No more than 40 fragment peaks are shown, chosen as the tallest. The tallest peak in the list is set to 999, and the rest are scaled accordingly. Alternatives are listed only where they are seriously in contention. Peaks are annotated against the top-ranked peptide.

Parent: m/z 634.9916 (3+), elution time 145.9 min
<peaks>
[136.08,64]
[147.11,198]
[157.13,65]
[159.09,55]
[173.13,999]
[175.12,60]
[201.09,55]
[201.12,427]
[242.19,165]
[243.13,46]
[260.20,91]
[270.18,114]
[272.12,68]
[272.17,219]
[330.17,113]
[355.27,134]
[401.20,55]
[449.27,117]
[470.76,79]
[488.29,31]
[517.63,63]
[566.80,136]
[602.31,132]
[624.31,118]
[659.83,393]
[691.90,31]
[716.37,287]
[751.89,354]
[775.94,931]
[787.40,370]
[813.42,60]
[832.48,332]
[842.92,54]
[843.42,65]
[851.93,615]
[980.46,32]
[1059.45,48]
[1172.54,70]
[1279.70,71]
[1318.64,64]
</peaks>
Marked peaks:
- y1, 147.11
- y2, 260.20
- y10++, 566.80
- y11++, 624.31
- y12, 1318.64
- y12++, 659.83
- y13++, 716.37
- y14++, 751.89
- y15++, 787.40
- y16++, 851.93
- b2, 201.12
- b3, 330.17
- b4, 401.20
- y2-H2O, 242.19
- y16-H2O++, 842.92
- y16-NH3++, 843.42
- a2, 173.13
- internal EA, 201.09
- internal LE, 243.13
- internal EAA, 272.12
Top candidate: SLEAAIADAEQRGEMAIK, 99%
Modifications: none
Mass error: +0.7 ppm
Matched intensity: 63%
Bond coverage: 9 of 17
Protein: Keratin, type II cytoskeletal 8 (Krt8, P11679)
Protein's organism: Mus musculus
Termini: one end was not made by the enzyme
Residues the ladder does not order: S1-L2, A9-A16

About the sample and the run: Sample: Mus musculus. The enzyme used for digestion was trypsin. The peptide ions were fragmented by HCD; the mass spectrometer was Q Exactive.